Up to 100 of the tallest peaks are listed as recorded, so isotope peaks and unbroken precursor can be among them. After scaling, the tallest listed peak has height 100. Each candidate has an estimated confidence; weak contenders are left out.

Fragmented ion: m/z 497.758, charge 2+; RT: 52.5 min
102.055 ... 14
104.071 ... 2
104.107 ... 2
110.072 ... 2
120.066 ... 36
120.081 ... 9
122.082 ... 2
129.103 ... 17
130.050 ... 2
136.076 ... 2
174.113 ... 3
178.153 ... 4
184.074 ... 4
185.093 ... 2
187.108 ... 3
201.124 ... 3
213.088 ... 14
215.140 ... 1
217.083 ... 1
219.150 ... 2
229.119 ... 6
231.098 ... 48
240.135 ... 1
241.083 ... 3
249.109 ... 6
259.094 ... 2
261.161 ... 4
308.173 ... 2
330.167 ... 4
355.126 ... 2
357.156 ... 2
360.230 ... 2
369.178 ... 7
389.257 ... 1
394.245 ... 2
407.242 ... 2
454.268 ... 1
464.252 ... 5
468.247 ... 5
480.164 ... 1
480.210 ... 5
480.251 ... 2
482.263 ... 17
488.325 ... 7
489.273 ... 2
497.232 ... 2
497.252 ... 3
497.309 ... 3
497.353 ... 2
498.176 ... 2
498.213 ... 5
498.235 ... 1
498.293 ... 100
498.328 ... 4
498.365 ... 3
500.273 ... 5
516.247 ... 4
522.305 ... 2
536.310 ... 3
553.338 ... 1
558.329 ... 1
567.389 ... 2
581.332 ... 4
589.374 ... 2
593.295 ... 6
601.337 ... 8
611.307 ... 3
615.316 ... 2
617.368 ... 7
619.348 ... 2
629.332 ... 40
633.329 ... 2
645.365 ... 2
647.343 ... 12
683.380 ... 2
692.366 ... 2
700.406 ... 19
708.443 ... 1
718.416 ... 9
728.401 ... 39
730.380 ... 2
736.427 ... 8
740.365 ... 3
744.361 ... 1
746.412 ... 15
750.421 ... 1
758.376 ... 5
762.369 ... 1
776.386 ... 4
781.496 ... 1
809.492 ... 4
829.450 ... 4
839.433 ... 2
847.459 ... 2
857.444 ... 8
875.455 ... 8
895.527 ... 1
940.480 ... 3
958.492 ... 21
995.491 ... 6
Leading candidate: EEKLFVET (99%)
Modifications: none
Elemental formula: C45H71N9O16
Calculated mass: 993.5019 Da
Intensity explained: 47%
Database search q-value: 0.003
Protein: Small ribosomal subunit protein mS23 (MRPS23, Q9Y3D9)
Protein positions: 114-121
Species: Homo sapiens
Residues whose order the peaks leave open: K3-L4
Peak labels: {"120.066": "y1", "249.109": "y2", "736.427": "y6", "259.094": "b2", "500.273": "b4", "647.343": "b5", "746.412": "b6", "875.455": "b7", "330.167": "y3-H2O", "718.416": "y6-H2O", "847.459": "y7-H2O", "241.083": "b2-H2O", "369.178": "b3-H2O", "482.263": "b4-H2O", "629.332": "b5-H2O", "728.401": "b6-H2O", "857.444": "b7-H2O", "102.055": "a1", "231.098": "a2", "619.348": "a5", "201.124": "internal VE-CO", "229.119": "internal VE", "261.161": "internal LF", "360.230": "internal LFV", "389.257": "internal KLF", "488.325": "internal KLFV", "489.273": "internal LFVE", "120.081": "imm F"}

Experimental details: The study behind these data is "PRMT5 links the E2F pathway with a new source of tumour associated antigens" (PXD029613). The analysed material came from Homo sapiens. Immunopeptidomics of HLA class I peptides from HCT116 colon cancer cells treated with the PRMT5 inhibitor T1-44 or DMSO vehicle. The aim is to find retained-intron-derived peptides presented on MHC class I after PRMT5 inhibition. Take into account that no protease digestion was applied to these peptides. Run on Orbitrap Fusion Lumos.